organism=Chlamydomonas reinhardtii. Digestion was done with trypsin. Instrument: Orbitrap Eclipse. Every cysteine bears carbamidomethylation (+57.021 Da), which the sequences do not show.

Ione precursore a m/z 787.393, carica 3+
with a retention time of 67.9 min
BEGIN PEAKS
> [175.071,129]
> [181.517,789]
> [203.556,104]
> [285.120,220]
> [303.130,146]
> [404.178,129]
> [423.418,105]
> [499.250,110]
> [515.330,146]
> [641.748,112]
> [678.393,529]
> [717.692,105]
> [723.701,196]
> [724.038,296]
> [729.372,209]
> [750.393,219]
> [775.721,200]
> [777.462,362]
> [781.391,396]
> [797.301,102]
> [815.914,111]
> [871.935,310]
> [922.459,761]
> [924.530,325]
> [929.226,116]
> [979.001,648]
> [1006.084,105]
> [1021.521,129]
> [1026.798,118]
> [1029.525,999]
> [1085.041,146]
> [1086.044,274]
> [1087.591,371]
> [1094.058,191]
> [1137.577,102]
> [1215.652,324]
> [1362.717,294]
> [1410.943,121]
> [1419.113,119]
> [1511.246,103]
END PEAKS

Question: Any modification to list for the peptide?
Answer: Negative.

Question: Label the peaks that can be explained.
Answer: 515.330 y4+, 678.393 y5+, 777.462 y6+, 924.530 y7+, 1087.591 y8+, 1215.652 y9+, 1362.717 y10+, 750.393 y11++, 871.935 y13++, 922.459 y14++, 979.001 y15++, 1029.525 y16++, 729.372 y17+++, 175.071 b2+, 303.130 b3+, 404.178 b4+, 1085.041 y17-NH3++, 285.120 b3-H2O+, 499.250 b5-H2O+, 781.391 precursor-H2O+++

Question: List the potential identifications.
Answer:
1) SSQTLTNEHFQYFVYQVLR, probability 99%